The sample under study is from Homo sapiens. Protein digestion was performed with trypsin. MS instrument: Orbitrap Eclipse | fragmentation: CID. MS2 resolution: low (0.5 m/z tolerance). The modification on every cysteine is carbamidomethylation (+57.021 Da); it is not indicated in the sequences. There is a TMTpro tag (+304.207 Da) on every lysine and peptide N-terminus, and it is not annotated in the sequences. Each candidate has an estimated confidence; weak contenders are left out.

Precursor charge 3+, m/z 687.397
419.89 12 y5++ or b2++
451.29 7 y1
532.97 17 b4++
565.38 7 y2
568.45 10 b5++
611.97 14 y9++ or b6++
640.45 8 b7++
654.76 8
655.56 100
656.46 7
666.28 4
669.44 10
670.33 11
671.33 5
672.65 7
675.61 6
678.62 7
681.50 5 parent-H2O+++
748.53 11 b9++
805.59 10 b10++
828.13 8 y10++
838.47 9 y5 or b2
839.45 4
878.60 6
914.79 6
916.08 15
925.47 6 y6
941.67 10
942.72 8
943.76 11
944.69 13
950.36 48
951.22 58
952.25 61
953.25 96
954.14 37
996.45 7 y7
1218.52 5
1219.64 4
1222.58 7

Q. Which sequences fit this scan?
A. TKPEASGSENK [99%]

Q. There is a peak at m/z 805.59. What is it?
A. m/z 805.59 is due to b10++, that is, the first 10 residues (TKPEASGSEN), charge 2+.

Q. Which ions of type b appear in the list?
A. b4, b5, b7, b9 and b10.

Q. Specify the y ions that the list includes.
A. y1, y2, y6, y7 and y10.

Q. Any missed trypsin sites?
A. None were missed.